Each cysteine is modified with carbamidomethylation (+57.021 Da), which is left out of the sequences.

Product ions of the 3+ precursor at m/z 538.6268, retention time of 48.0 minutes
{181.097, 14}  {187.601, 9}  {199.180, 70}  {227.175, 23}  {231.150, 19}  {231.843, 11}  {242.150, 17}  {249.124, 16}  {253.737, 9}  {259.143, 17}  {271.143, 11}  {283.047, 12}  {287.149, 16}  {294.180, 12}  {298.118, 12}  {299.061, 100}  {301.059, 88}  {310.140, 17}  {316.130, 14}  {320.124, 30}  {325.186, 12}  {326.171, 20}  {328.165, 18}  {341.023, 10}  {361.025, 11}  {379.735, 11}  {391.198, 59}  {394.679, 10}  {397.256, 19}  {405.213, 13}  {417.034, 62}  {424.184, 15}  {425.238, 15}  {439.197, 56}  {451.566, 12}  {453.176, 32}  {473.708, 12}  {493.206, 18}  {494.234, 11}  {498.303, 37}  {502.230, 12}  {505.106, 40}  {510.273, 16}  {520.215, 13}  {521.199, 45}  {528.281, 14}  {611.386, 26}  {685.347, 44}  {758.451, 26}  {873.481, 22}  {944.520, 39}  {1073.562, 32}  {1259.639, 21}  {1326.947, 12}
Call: ILQWEADFLTHLK
Reliability: high
Elemental formula: C77H116N18O20
Calculated mass: 1612.8613 Da
Cleavages seen: 9 of 12
Protein match: ATP synthase subunit alpha (CTHT_0073120, G0SHR7)
Protein's organism: Chaetomium thermophilum
Measured neutral mass: 1612.859 Da
Fragment assignments:
mz,ion
199.180,a2+
227.175,b2+
379.735,y6++
397.256,y3+
498.303,y4+
528.281,y9-H2O++
611.386,y5+
685.347,y11-H2O++
758.451,y6+
873.481,y7+
944.520,y8+
1073.562,y9+
1259.639,y10+

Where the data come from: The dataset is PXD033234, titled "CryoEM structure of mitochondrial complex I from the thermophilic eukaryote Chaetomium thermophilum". The sample under study is from Thermochaetoides thermophila. Mitochondrial complex I was purified from the thermophilic fungus Chaetomium thermophilum for a cryo-EM structure study. A single proteomic run checks the protein composition of the purified complex. Sample details: material: purified mitochondrial complex I. The digest was prepared with trypsin. Note that the data were acquired on Orbitrap Fusion Lumos with HCD fragmentation.